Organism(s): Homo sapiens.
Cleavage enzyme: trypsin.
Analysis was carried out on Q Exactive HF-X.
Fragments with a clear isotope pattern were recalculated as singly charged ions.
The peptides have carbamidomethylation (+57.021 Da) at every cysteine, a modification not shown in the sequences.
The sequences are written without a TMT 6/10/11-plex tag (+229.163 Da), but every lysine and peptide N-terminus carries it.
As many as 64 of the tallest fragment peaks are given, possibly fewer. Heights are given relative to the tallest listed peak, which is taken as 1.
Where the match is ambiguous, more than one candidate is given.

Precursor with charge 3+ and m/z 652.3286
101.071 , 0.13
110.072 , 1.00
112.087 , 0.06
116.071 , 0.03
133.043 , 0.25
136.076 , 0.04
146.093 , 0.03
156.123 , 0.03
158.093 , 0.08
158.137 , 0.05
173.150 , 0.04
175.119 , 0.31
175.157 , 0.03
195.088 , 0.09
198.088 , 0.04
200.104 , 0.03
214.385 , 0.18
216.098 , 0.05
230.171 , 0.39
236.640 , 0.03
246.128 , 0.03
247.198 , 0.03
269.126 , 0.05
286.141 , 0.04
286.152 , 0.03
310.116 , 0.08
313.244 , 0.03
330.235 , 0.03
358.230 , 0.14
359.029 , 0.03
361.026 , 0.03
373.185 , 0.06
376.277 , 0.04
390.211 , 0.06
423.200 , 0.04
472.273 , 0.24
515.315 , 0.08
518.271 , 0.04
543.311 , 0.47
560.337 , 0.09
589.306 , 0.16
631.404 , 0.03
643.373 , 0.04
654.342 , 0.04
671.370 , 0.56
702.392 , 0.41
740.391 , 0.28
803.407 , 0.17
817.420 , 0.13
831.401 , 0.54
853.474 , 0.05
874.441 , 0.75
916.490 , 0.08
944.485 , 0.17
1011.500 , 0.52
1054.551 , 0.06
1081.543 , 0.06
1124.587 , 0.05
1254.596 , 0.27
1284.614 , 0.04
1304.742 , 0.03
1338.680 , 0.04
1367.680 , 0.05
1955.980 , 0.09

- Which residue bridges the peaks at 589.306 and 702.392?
  The gap comes to 113.086. The residue that fits is leucine or isoleucine (L/I), residue mass 113.084.

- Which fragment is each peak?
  {"175.119": "y1 +R", "390.211": "y3 +SQ", "518.271": "y4 +Q", "589.306": "y5 +A", "702.392": "y6 +I", "817.420": "y7 +D", "874.441": "y8 +G", "1011.500": "y9 +H", "1124.587": "y10 +L", "1284.614": "y11 +C", "358.230": "b1 +Q", "472.273": "b2 +N", "543.311": "b3 +A", "671.370": "b4 +Q", "831.401": "b5 +C", "944.485": "b6 +L", "1081.543": "b7 +H", "158.093": "y1-NH3", "286.152": "y2-NH3", "373.185": "y3-NH3", "654.342": "b4-NH3", "330.235": "a1", "515.315": "a3", "643.373": "a4", "803.407": "a5", "916.490": "a6", "195.088": "internal-HG", "198.088": "internal-QS-H2O", "200.104": "internal-AQ", "216.098": "internal-QS", "286.141": "internal-GDI", "310.116": "internal-HGD", "423.200": "internal-LHGD", "101.071": "Q immonium", "110.072": "H immonium", "112.087": "R-NH3 immonium", "133.043": "C(cam) immonium", "230.171": "tag ion"}

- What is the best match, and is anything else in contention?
  QNAQCLHGDIAQSQR
Conf.: 99%

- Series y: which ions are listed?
  y1, y3, y4, y5, y6, y7, y8, y9, y10 and y11.